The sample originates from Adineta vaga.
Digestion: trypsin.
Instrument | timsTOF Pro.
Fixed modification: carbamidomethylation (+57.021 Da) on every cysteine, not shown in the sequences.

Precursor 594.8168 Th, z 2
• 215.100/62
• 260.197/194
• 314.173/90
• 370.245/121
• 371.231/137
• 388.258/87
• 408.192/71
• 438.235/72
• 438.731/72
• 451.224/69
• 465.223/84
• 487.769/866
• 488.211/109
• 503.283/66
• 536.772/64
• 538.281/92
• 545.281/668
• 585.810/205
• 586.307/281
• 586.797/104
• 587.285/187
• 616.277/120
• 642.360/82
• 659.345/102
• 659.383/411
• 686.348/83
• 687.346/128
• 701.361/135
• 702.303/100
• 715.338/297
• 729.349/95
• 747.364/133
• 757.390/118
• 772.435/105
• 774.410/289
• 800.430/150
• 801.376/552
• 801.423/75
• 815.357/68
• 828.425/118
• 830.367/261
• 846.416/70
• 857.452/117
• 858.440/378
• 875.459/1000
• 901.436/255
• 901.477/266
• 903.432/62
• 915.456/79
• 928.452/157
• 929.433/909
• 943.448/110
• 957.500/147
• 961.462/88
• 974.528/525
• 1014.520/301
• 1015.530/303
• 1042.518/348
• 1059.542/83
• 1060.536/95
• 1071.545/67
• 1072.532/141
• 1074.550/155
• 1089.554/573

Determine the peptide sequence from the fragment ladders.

The neutral mass calculated from the precursor m/z 594.8168 and charge 2+ is 1187.619 Da.

y ions read from the C-terminal end; the starting point is water plus a proton (19.018):
y2 260.197: +241.179 = possibly K + L/I (order not shown)
y3 388.258: +128.061 = Q
y4 503.283: +115.025 = D
y5 659.383: +156.100 = R
y6 774.410: +115.027 = D
y7 875.459: +101.049 = T
y8 974.528: +99.069 = V
y9 1089.554: +115.026 = D
Taking the last y ion from MH+ leaves 99.07 = V

b series from the N-terminal end, starting value H+ (1.007):
b2 215.100: +214.093 = possibly D + V (order not shown)
b3 314.173: +99.073 = V
b ion 686.348: +372.175 = a mass that would fit W + W
b ion 801.376: +115.028 = D
b ion 929.433: +128.057 = Q
b ion 1042.518: +113.085 = L/I
From the final b ion to the whole peptide (MH+ minus water): 128.10 = K

The peptide assignment is VDVTDRDQIK, for which the calculated mass is 1187.615 Da. Caveat: nothing in these steps tells L from I.

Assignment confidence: 99%
Annotation:
  260.20 y_2
  388.26 y_3
  503.28 y_4
  659.38 y_5
  774.41 y_6
  875.46 y_7
  438.24 y_7^2
  974.53 y_8
  487.77 y_8^2
  1089.55 y_9
  545.28 y_9^2
  215.10 b_2
  314.17 b_3
  686.35 b_6
  801.38 b_7
  929.43 b_8
  465.22 b_8^2
  1042.52 b_9
  370.25 y_3-H2O
  371.23 y_3-NH3
  642.36 y_5-NH3
  757.39 y_6-NH3
  857.45 y_7-H2O
  858.44 y_7-NH3
  957.50 y_8-NH3
  1071.55 y_9-H2O
  1072.53 y_9-NH3
  536.77 y_9-NH3^2
  901.44 a_8
  1014.52 a_9
  585.81 precursor-H2O^2
  586.31 precursor-NH3^2
  488.21 internal TDRD
  1015.53 a_9 iso1